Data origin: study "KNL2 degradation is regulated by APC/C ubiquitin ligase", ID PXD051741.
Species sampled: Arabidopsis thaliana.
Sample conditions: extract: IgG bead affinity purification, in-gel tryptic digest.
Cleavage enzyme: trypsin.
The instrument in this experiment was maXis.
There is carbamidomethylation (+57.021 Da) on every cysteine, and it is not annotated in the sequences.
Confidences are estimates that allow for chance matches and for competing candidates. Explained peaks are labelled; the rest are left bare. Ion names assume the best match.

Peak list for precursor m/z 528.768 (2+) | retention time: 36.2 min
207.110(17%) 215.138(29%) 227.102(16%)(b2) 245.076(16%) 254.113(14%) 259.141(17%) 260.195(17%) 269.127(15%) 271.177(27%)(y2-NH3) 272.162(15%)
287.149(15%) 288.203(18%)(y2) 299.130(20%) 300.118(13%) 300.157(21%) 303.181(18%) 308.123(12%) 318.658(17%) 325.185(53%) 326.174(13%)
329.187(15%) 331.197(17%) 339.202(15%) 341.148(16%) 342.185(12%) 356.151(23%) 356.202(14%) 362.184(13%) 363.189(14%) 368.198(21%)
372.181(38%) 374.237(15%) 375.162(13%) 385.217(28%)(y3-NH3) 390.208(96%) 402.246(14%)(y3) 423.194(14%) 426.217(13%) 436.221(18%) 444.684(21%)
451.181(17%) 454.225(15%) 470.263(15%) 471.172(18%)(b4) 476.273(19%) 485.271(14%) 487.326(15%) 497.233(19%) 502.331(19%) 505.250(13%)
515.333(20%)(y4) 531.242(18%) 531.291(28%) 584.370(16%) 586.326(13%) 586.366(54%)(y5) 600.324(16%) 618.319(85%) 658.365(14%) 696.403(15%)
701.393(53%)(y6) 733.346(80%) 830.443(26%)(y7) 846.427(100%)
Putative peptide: (+26)-EAEDALNIR
P(correct): 90%
Competing matches: none close
Calculated mass: 1055.5247 Da
Bonds covered: 6 of 8
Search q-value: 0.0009
Measured neutral mass: 1055.521 Da